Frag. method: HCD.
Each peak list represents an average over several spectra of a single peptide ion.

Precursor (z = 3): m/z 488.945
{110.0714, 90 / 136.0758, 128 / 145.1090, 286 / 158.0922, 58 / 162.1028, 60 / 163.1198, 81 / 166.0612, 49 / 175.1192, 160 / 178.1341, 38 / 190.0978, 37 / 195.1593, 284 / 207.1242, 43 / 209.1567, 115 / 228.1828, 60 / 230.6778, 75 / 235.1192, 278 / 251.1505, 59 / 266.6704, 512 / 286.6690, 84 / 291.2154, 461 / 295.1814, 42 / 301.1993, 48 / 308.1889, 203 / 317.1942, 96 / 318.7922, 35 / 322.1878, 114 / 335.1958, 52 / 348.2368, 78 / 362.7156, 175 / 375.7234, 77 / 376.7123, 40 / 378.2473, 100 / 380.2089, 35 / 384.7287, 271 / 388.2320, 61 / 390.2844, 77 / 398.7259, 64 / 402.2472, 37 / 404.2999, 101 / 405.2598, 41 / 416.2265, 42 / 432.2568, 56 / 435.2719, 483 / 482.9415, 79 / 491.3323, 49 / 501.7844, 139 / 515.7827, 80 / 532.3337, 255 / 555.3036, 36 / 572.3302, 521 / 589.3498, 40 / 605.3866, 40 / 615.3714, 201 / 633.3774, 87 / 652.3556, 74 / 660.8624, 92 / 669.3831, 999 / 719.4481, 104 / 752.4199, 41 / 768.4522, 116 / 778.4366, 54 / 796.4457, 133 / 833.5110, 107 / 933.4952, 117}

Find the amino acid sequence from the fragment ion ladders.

With a charge of 3+, the precursor at m/z 488.945 amounts to 1463.813 Da as a neutral molecule.

y ions in order from the C-terminus, measured from water plus a proton (19.018):
y1 175.1192: +156.1014 = R
y2 322.1878: +147.0686 = F
y3 435.2719: +113.0841 = L/I
y4 572.3302: +137.0583 = H
y5 669.3831: +97.0529 = P
y7 933.4952: +264.1121 = a gap (could be T + Y, in either order)
From the last y ion to the whole peptide (MH+): 531.33 = a gap (could be D + K(+144.10), after taking off the terminal +144.10, in either order)

b series from the N-terminal end, starting value H+ (1.007):
b2 532.3337: +531.3264 = a gap (could be D + K(+144.10), after taking off the terminal +144.10, in either order)
b3 633.3774: +101.0437 = T
b4 796.4457: +163.0683 = Y

So far the sequence reads <gap 531.3264>TYPHLFR, with masses in place of the unread parts. L = Leu or Ile.

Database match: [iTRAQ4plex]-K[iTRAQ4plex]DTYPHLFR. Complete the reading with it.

531.3264: [iTRAQ4plex]-K[iTRAQ4plex]D, 531.326 by calculation
Total: 1463.813 Da calculated, 1463.813 Da from the precursor.

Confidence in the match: 99%
Peaks accounted for:
imm(H)	110.0714
imm(Y)	136.0758
intact tag	145.1090
y1-NH3+	158.0922
y1+	175.1192
PH-CO internal	207.1242
b1++	209.1567
PH internal	235.1192
HL internal	251.1505
b2++	266.6704
y4++	286.6690
b3-H2O++	308.1889
b3++	317.1942
y2+	322.1878
y5++	335.1958
b4++	398.7259
y3+	435.2719
parent-H2O+++	482.9415
b6++	515.7827
b2+	532.3337
y4-NH3+	555.3036
y4+	572.3302
a3+	605.3866
b3-H2O+	615.3714
b3+	633.3774
y5-NH3+	652.3556
y5+	669.3831
a4+	768.4522
b4-H2O+	778.4366
b4+	796.4457
y7+	933.4952